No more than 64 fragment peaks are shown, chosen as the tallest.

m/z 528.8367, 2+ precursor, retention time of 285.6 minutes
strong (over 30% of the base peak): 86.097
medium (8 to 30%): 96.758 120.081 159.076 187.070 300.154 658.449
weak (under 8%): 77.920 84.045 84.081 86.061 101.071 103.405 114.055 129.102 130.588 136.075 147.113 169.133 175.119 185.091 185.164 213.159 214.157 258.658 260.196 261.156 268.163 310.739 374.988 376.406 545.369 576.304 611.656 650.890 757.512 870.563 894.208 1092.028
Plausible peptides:
  DALVIATILK (almost certain)
PTMs: none; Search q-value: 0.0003; From protein: Uncharacterized protein (TRIADDRAFT_7341, B3RUC6); Neutral mass: 1055.659 Da
Peak assignments: 86.097 imm L/I, 658.449 y6, 300.154 b3, 187.070 b2, 159.076 a2, 185.164 internal LV-CO, 129.102 y1-H2O, 147.113 y1, 757.512 y7, 545.369 y5, 260.196 y2, 84.081 imm K-NH3, 213.159 internal LV

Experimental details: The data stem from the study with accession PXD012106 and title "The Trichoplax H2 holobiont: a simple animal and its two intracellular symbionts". This one is from Trichoplax sp. H2. Peptides were generated by digestion with trypsin. Instrument: Q Exactive, HCD.